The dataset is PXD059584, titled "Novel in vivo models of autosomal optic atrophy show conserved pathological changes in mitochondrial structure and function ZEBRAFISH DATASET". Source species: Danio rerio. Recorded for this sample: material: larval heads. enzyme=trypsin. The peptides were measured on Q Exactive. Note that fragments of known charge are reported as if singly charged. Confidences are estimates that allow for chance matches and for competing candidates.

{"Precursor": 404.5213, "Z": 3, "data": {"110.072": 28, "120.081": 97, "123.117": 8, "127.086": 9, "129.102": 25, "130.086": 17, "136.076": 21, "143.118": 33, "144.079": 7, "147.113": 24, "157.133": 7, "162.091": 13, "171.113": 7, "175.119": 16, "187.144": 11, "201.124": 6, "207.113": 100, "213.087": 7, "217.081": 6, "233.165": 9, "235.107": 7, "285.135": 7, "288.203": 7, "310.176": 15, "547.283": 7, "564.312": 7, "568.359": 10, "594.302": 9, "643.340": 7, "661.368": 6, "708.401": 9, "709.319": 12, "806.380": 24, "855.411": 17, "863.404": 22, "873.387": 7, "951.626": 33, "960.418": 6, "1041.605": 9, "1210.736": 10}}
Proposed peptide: SFNGPDFHYK (very high)
Mods: none
Molecular formula: C57H74N14O16
Monoisotopic mass: 1210.5407 Da
Explained intensity: 60%
Bonds covered: 6 of 9
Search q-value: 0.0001
Protein match: Neural cell adhesion molecule L1 (l1cama, Q6U7I4)
Location: 752-761
Order taken from the database: S1-F2, P5-D6, F7-H8
Peak assignments: y1+ = 147.11, y2+ = 310.18, y4+ = 594.30, y6+ = 806.38, y7+ = 863.40, b2+ = 235.11, y1-H2O+ = 129.10, y1-NH3+ = 130.09, y8-NH3+ = 960.42, a2+ = 207.11, int(PD) = 213.09, int(FH) = 285.14, H immonium = 110.07, F immonium = 120.08, Y immonium = 136.08